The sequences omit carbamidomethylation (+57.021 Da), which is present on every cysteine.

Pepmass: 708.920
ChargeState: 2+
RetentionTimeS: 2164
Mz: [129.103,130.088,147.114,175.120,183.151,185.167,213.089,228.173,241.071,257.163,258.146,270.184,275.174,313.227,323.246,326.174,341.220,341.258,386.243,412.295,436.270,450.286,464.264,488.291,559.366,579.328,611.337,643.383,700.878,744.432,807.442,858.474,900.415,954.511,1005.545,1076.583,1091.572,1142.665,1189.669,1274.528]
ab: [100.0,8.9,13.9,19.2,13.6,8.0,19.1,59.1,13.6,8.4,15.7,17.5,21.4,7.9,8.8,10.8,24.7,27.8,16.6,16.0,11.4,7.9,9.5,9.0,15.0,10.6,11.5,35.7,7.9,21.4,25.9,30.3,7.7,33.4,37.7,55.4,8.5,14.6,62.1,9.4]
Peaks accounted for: 147.114 = y(1) +K; 275.174 = y(2) +Q; 643.383 = y(6); 744.432 = y(7) +T; 858.474 = y(8) +N; 1005.545 = y(9) +F; 1076.583 = y(10) +A; 1189.669 = y(11) +I; 228.173 = b(2) +VK; 341.258 = b(3) +I; 412.295 = b(4) +A; 559.366 = b(5) +F; 1142.665 = b(11); 129.103 = y(1)-H2O; 130.088 = y(1)-NH3; 257.163 = y(2)-H2O; 258.146 = y(2)-NH3; 323.246 = b(3)-H2O; 313.227 = int. KIA
Proposed peptide: VKIAFNTPTAVQK
Posterior probability: 0.99
Close rivals: none close
Formula: C65H109N17O18
Bond coverage: 8 of 12
Source protein: Integral membrane protein 2A (ITM2A, O43736)
Protein positions: 2-14
Organism: Homo sapiens

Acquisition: Source organism: Homo sapiens. The peptides come from proteins digested with trypsin. Fragment ions were generated by HCD.